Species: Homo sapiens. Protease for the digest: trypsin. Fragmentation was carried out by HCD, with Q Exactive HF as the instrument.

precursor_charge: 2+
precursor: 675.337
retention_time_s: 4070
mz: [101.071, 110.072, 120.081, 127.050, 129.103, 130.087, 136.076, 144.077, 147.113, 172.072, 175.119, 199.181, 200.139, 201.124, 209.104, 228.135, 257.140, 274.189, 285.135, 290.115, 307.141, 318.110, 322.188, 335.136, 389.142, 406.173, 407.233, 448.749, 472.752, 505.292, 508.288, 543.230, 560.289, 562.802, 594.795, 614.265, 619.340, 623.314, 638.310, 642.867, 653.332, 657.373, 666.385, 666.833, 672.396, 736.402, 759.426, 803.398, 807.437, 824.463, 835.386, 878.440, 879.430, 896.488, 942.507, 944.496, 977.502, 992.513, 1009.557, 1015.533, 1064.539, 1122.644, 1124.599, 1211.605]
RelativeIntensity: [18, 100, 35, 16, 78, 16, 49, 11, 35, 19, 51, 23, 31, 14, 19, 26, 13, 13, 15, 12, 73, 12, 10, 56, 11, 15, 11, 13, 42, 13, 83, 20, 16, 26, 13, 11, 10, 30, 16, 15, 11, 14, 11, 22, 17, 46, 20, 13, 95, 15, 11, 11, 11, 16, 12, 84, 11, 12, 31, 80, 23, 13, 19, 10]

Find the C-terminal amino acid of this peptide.
Arginine (R)

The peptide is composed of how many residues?
Its length is 11 residues.

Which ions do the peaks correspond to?
y1 +R = 175.119, y4 +GLY = 508.288, y5 +D = 623.314, y6 +L = 736.402, y7 +A = 807.437, y8 +H = 944.496, y8++ = 472.752, y9 +A = 1015.533, b1 +(+57.02)-N = 172.072, b2 +Y = 335.136, b3 +A = 406.173, b4 +H = 543.230, b5 +A = 614.265, b2-NH3 = 318.110, b3-NH3 = 389.142, a1 = 144.077, a2 = 307.141, internal AH = 209.104, internal HAL = 322.188, immonium H = 110.072, immonium Y = 136.076

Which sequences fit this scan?
(+57.02)-NYAHALDGLYR
Reliability: fairly high

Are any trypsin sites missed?
No.

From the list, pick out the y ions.
y1, y4, y5, y6, y7, y8 and y9.

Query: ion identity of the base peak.
The ion observed at m/z 110.072 is immonium H. It represents the immonium ion of histidine.

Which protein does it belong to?
Mitochondrial dicarboxylate carrier (SLC25A10, Q9UBX3), residues 140 to 150.